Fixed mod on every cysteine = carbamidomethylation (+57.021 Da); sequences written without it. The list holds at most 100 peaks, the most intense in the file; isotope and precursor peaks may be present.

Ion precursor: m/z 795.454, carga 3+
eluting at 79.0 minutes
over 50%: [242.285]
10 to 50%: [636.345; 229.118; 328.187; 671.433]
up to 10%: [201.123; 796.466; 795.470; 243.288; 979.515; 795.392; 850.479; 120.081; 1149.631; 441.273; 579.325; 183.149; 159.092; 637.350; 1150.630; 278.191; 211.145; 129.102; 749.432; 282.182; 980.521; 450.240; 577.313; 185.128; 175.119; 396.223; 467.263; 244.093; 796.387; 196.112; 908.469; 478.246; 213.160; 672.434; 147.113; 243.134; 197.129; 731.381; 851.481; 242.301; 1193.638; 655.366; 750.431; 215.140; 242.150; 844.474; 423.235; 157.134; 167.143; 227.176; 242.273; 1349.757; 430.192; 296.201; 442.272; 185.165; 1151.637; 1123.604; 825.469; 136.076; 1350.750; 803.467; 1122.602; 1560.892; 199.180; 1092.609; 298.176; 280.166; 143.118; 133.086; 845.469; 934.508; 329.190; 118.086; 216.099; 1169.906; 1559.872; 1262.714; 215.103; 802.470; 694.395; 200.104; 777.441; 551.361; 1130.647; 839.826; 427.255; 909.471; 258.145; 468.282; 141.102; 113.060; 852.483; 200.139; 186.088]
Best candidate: DIVLVDVAPLSLGIETLGGVFTR - secure, 99%
Mods: none
Theoretical neutral mass: 2383.3363 Da
Matched intensity: 34%
Measured neutral mass: 2383.340 Da
Order not fixed by the main ion series: D1-I2, V5-D6, V7-A8, P9-L10, G19-V20, F21-T22
Ions assigned:
- 636.345: y6
- 229.118: b2
- 328.187: b3
- 201.123: a2
- 979.515: y9
- 850.479: y8
- 120.081: Imm-F
- 1149.631: y11
- 441.273: b4
- 579.325: y5
- 637.350: y6 isotope
- 1150.630: y11 isotope
- 749.432: y7
- 282.182: int. APL
- 980.521: y9 isotope
- 175.119: y1
- 851.481: y8 isotope
- 655.366: b6
- 750.431: y7 isotope
- 423.235: y3
- 1349.757: y13
- 442.272: b4 isotope
- 1151.637: y11 2nd isotope
- 825.469: b8
- 1350.750: y13 isotope
- 1092.609: y10
- 298.176: int. PLS
- 280.166: int. PLS-H2O
- 329.190: b3 isotope
- 1559.872: y15
- 1262.714: y12
- 427.255: int. VLVD
- 258.145: int. SLG
- 468.282: int. PLSLG
- 852.483: y8 2nd isotope

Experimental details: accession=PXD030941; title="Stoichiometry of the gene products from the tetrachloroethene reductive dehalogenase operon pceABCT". The sample analysed here came from Dehalobacter restrictus. Protease for the digest: trypsin. Data were collected with HCD fragmentation on Orbitrap Exploris 480.